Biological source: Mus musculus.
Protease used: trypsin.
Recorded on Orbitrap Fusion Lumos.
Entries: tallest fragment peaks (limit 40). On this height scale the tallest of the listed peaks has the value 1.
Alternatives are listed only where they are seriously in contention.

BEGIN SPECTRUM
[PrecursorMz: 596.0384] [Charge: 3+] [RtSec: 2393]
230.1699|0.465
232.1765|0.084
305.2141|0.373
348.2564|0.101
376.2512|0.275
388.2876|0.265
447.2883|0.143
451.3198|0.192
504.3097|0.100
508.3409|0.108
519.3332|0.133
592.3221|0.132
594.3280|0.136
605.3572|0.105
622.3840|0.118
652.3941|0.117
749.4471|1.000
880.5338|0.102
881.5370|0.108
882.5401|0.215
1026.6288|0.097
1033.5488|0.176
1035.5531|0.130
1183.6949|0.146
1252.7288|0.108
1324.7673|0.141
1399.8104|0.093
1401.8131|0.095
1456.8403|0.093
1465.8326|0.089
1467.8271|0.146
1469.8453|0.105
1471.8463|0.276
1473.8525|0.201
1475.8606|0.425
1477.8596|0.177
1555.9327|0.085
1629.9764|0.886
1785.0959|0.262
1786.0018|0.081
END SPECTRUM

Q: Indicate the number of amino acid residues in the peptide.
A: 10 residues long.

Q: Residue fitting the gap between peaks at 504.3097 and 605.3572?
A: Gap: 101.0475 | Match: threonine (T) | Residue mass: 101.0477

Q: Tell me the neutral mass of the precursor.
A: Neutral mass = 3 × (m/z − 1.00728) = 1785.093 Da.

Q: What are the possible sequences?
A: (+304.21)-AAGTK(+304.21)PGSGK(+304.21) 99%

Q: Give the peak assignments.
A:
749.4471 y5
305.2141 whole tag
376.2512 b1
451.3198 y1
447.2883 b2
519.3332 b5^2
652.3941 y4
508.3409 y2
605.3572 b4
348.2564 a1
504.3097 b3

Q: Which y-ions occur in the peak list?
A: y1, y2, y4 and y5.

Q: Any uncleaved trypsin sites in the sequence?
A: Zero.

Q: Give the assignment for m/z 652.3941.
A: The peak at m/z 652.3941 is y4: the last 4 residues (GSGK), charge 1+.

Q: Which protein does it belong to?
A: Nucleolar and coiled-body phosphoprotein 1 (Nolc1, E9Q5C9), residues 578 to 587.